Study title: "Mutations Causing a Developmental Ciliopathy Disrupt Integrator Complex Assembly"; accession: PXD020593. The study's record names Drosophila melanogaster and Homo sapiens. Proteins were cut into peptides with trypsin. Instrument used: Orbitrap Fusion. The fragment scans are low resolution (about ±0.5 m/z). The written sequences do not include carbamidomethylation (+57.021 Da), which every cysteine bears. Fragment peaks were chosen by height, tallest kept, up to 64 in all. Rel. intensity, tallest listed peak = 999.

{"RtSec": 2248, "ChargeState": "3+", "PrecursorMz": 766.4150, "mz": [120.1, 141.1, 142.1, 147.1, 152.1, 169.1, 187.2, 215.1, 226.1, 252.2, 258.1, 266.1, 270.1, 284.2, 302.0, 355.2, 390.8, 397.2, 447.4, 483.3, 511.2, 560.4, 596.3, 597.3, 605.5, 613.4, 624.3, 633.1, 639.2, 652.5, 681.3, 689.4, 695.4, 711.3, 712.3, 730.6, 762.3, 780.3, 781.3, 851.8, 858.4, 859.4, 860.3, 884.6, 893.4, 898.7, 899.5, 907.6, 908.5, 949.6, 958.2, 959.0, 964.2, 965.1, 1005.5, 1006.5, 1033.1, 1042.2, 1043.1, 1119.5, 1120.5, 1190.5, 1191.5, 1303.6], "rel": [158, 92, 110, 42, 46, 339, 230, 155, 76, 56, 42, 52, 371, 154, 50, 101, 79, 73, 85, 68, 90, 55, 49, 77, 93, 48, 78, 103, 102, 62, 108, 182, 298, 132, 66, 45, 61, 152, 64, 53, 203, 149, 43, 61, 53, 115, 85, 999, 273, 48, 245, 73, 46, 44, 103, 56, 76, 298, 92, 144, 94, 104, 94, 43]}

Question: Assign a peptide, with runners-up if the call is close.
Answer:
1. LTPATPGAEGVLANFFNSLLHK [99%]

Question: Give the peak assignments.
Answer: 147.1 = y1; 284.2 = y2; 397.2 = y3; 597.3 = y5; 711.3 = y6; 858.4 = y7; 1005.5 = y8; 1119.5 = y9; 560.4 = y9(2+); 1190.5 = y10; 1303.6 = y11; 652.5 = y11(2+); 730.6 = y13(2+); 907.6 = y17(2+); 605.5 = y17(3+); 958.2 = y18(2+); 639.2 = y18(3+); 1042.2 = y20(2+); 215.1 = b2; 266.1 = y2-H2O; 1033.1 = y20-H2O(2+); 187.2 = a2; 681.3 = a8; 355.2 = a4 or b8(2+); 120.1 = immonium F; 712.3 = y6 13C; 1006.5 = y8 13C; 1120.5 = y9 13C; 1191.5 = y10 13C

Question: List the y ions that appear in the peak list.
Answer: y1, y2, y3, y5, y6, y7, y8, y9, y10, y11, y13, y17, y18 and y20.